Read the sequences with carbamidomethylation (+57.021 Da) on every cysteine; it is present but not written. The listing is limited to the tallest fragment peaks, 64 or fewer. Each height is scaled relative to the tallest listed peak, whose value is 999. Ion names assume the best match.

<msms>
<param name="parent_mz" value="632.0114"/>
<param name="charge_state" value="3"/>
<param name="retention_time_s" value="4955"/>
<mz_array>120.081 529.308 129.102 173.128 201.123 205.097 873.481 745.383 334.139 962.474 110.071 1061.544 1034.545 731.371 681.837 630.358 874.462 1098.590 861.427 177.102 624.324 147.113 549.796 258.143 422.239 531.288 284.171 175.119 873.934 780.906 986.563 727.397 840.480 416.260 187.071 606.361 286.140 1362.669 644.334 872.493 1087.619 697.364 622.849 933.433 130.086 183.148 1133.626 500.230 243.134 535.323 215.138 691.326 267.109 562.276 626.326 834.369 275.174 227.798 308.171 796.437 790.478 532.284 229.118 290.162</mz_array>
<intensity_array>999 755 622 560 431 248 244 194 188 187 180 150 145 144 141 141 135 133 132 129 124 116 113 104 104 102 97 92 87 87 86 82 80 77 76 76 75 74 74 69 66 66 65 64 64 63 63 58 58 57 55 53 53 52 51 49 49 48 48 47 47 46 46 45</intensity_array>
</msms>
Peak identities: y1 (175.119); y3 (416.260); y4 (531.288); y5 (630.358); y7 (872.493); y9 (1098.590); y9^2+ (549.796); b3 (308.171); b6 (697.364); b7 (796.437); b3-18 (290.162); b5-18 (532.284); b11-17^2+ (624.324); b13-17^2+ (731.371); imm. H (110.071); imm. F (120.081)
Best hit: GIHELFVPENKVDQIR
Confidence in the match: 0.99
Other candidates: none close
PTMs: none
Elemental formula: C85H136N24O25
Monoisotopic mass: 1893.0108 Da
Probable co-eluting peptide: TVVTGIEMFHK [z=2] - y1 (147.113); b2 (201.123); y2 (284.171); y4 (562.276); y5 (691.326); y7 (861.427); y8 (962.474); y9 (1061.544)

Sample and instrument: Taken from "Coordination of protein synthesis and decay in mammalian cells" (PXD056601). Sample organism: Mus musculus. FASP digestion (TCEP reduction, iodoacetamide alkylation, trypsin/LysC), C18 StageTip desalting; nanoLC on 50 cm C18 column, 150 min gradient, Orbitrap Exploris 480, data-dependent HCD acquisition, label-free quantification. Proteins were cut into peptides with trypsin. Spectra were recorded on Orbitrap Exploris 480 using HCD fragmentation.